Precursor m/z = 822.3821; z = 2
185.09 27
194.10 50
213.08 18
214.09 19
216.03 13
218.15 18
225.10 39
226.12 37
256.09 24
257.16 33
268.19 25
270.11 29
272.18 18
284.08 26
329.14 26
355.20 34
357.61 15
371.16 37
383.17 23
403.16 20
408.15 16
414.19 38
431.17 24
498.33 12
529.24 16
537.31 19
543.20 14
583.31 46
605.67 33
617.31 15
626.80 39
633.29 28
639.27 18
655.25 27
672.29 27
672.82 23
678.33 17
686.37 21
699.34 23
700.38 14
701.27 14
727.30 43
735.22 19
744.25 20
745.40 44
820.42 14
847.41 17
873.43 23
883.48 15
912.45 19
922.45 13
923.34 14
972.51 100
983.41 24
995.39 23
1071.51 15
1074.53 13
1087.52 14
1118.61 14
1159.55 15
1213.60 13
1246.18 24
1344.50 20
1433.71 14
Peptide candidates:
* PDGTWDVETPQGSVR	0.55
* none of these	0.45
Annotation:
185.09 27 a2
194.10 50 n/a
213.08 18 n/a
214.09 19 n/a
216.03 13 n/a
218.15 18 n/a
225.10 39 n/a
226.12 37 n/a
256.09 24 n/a
257.16 33 y2-NH3
268.19 25 n/a
270.11 29 b3
272.18 18 n/a
284.08 26 n/a
329.14 26 n/a
355.20 34 n/a
357.61 15 n/a
371.16 37 n/a
383.17 23 n/a
403.16 20 n/a
408.15 16 n/a
414.19 38 n/a
431.17 24 n/a
498.33 12 n/a
529.24 16 n/a
537.31 19 n/a
543.20 14 n/a
583.31 46 n/a
605.67 33 n/a
617.31 15 n/a
626.80 39 n/a
633.29 28 n/a
639.27 18 n/a
655.25 27 n/a
672.29 27 n/a
672.82 23 n/a
678.33 17 n/a
686.37 21 n/a
699.34 23 n/a
700.38 14 n/a
701.27 14 n/a
727.30 43 n/a
735.22 19 n/a
744.25 20 n/a
745.40 44 n/a
820.42 14 n/a
847.41 17 n/a
873.43 23 y8
883.48 15 n/a
912.45 19 n/a
922.45 13 n/a
923.34 14 n/a
972.51 100 y9
983.41 24 b9-H2O
995.39 23 n/a
1071.51 15 n/a
1074.53 13 n/a
1087.52 14 y10
1118.61 14 n/a
1159.55 15 n/a
1213.60 13 n/a
1246.18 24 n/a
1344.50 20 n/a
1433.71 14 n/a

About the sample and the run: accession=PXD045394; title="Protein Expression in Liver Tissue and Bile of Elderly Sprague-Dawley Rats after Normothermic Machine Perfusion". This one is from Rattus norvegicus. Recorded for this sample: strain: Sprague-Dawley; material: liver tissue. Digestion: trypsin. Instrument = impact II.